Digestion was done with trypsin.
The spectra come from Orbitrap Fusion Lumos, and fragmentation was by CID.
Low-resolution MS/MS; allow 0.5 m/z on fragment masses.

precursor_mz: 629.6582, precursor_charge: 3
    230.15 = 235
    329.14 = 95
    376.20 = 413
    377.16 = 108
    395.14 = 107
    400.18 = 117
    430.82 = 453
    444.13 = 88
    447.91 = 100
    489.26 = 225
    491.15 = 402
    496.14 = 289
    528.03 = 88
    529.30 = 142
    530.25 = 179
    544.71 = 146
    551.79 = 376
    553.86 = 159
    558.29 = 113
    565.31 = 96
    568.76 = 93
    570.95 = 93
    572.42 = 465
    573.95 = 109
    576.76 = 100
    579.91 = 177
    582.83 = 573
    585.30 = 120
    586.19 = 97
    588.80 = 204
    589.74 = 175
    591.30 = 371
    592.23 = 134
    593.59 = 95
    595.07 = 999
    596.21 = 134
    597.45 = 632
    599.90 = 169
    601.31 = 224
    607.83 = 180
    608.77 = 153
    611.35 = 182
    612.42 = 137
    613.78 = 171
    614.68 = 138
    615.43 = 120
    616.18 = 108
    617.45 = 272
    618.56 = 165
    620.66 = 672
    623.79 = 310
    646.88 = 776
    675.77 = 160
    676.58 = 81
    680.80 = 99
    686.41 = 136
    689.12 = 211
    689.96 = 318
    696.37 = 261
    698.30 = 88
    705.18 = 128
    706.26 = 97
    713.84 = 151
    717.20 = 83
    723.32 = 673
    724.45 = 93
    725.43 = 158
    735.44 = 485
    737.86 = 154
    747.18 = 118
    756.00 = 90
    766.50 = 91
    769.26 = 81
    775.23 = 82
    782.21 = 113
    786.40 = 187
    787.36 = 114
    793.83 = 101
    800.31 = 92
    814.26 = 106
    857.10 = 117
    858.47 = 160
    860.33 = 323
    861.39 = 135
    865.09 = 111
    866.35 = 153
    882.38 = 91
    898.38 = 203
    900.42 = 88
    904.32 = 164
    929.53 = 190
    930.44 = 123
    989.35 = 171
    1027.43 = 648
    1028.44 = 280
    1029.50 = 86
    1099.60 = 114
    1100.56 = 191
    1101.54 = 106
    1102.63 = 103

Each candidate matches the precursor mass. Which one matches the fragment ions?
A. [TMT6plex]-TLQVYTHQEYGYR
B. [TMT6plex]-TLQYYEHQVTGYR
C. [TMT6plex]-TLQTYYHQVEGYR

Answer: B ([TMT6plex]-TLQYYEHQVTGYR).

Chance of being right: 99%
Ions assigned:
| m/z | ion |
|---|---|
| 395.14 | y3 |
| 496.14 | y4 |
| 595.07 | y5 |
| 723.32 | y6 |
| 860.33 | y7 |
| 430.82 | y7^2 |
| 989.35 | y8 |
| 576.76 | y9^2 |
| 444.13 | b2 |
| 735.44 | b4 |
| 898.38 | b5 |
| 1027.43 | b6 |
| 582.83 | b7^2 |
| 646.88 | b8^2 |
| 696.37 | b9^2 |
| 857.10 | b12^2 |
| 623.79 | parent-18^3 |
| 596.21 | y5+i |
| 724.45 | y6+i |
| 861.39 | y7+i |
| 1028.44 | b6+i |